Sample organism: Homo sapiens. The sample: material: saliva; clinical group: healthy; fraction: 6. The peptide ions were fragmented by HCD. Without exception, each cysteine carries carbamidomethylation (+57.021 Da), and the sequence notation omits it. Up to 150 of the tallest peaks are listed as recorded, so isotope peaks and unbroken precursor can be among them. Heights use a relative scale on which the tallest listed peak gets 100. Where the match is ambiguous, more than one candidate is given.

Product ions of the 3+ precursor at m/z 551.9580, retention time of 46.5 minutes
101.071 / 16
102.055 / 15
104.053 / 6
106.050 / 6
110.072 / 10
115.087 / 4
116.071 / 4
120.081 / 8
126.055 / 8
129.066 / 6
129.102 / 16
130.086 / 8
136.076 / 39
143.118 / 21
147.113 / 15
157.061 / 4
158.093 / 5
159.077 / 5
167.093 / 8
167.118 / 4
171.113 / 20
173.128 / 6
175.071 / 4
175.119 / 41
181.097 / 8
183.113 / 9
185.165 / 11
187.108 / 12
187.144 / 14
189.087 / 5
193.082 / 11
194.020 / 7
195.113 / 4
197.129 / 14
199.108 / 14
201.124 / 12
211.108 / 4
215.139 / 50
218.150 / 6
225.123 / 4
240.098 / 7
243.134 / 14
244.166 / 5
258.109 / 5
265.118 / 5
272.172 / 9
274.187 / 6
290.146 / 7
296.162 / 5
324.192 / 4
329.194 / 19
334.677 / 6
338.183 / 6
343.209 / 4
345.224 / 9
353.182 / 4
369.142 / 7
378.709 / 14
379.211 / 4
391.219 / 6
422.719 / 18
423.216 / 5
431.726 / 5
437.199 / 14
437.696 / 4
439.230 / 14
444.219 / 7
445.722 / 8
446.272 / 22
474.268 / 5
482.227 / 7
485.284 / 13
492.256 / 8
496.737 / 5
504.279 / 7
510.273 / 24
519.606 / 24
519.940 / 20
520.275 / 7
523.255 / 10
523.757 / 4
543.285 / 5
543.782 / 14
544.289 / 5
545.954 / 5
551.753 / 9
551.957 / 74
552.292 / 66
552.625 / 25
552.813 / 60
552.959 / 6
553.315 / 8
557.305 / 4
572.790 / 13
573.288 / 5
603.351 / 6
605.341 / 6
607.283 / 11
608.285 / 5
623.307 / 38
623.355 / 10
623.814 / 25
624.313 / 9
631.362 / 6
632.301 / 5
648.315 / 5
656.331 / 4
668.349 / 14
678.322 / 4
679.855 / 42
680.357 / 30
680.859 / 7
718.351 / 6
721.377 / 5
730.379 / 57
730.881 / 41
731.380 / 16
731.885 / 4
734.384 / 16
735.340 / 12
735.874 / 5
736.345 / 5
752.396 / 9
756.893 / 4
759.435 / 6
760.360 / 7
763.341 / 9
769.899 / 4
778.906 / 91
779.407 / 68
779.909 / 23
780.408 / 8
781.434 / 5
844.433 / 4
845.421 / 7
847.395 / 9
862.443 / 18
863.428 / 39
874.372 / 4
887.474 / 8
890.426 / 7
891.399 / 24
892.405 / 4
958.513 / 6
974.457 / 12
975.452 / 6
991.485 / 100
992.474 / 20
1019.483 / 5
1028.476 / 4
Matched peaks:
ion	m/z
y15++	778.906
p+++	551.957
y15++ M+1	779.407
p+++ M+1	552.292
y14++	730.379
y13++	679.855
y14++ M+1	730.881
y1	175.119
y12++	623.307
y13++ M+1	680.357
p+++ M+2	552.625
y12++ M+1	623.814
y15+++	519.606
y15++ M+2	779.909
y15+++ M+1	519.940
y14++ M+2	731.380
y7++	378.709
y5	485.284
y11++	572.790
y10++	523.255
y12++ M+2	624.313
y15++ M+3	780.408
y13++ M+2	680.859
y15+++ M+2	520.275
p+++ M+3	552.959
p-H2O+++	545.954
b3	296.162
y14-H2O++	721.377
int(DAA)	258.109
y1-NH3	158.093
y11++ M+1	573.288
a2	167.118
y3	343.209
y10-NH3	1028.476
y7++ M+1	379.211
y10++ M+1	523.757
y14++ M+3	731.885
b2	195.113
b13++	656.331
y15-H2O++	769.899
Sequence: PPTITVSSDRDAAPAR
Match probability: 99%
Calculated mass: 1652.8482 Da; Error: +2.4 ppm; Source protein: V-set and immunoglobulin domain-containing protein 10-like (VSIG10L, Q86VR7); Protein positions: 401-416; Protein's organism: Homo sapiens; Precursor neutral mass: 1652.852 Da; Order not fixed by the main ion series: S7-D9, R10-D11, P14-A15